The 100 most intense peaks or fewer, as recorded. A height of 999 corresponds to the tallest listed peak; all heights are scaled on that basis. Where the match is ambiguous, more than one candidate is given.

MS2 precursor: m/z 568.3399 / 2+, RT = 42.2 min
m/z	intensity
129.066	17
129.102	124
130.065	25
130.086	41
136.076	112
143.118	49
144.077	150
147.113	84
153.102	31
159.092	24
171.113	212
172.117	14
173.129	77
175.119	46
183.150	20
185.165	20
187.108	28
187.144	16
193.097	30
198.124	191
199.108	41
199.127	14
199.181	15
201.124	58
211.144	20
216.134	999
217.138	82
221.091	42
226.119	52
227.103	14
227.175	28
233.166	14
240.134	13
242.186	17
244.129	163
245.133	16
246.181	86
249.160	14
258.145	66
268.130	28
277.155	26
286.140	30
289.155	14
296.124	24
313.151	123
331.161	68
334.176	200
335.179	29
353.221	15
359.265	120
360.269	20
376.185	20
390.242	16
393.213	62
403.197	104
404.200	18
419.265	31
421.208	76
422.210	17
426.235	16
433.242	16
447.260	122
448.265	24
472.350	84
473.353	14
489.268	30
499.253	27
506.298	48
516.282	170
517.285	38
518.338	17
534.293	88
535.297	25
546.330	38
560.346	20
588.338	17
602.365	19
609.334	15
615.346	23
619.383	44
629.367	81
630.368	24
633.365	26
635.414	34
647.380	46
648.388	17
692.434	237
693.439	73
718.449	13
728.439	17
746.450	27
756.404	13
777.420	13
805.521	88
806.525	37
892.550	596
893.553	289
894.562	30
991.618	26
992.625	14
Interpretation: [Carbamidomethyl]-SVSIGYLLVK
Confidence: likely, 70%
Not ruled out: nothing close
Annotated peaks:
m/z 129.10: y1-H2O
m/z 130.09: y1-NH3
m/z 136.08: Y immonium
m/z 143.12: internal IG-CO
m/z 147.11: y1
m/z 171.11: internal IG
m/z 172.12: internal IG iso1
m/z 173.13: internal SI-CO
m/z 187.11: internal VS
m/z 193.10: internal GY-CO
m/z 199.18: internal LL-CO
m/z 201.12: internal SI
m/z 216.13: a2
m/z 217.14: a2 iso1
m/z 221.09: internal GY
m/z 226.12: b2-H2O
m/z 227.18: internal LL
m/z 240.13: internal SIG-H2O
m/z 244.13: b2
m/z 245.13: b2 iso1
m/z 246.18: y2
m/z 249.16: internal YL-CO
m/z 258.15: internal SIG
m/z 277.16: internal YL
m/z 313.15: b3-H2O
m/z 331.16: b3
m/z 334.18: internal IGY
m/z 335.18: internal IGY iso1
m/z 359.27: y3
m/z 360.27: y3 iso1
m/z 390.24: internal YLL
m/z 421.21: internal SIGY
m/z 422.21: internal SIGY iso1
m/z 426.24: b4-H2O
m/z 447.26: internal IGYL
m/z 448.27: internal IGYL iso1
m/z 472.35: y4
m/z 473.35: y4 iso1
m/z 635.41: y5
m/z 692.43: y6
m/z 693.44: y6 iso1
m/z 777.42: b7
m/z 805.52: y7
m/z 806.53: y7 iso1
m/z 892.55: y8
m/z 893.55: y8 iso1
m/z 894.56: y8 iso2
m/z 991.62: y9
m/z 992.63: y9 iso1

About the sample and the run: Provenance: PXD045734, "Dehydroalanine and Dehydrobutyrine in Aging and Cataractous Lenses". Sample from Homo sapiens. Sample details: material: lens fiber cells; extract: urea-insoluble fraction. Peptides were generated by digestion with trypsin. Peptides were fragmented with HCD and the spectra were recorded on Q Exactive.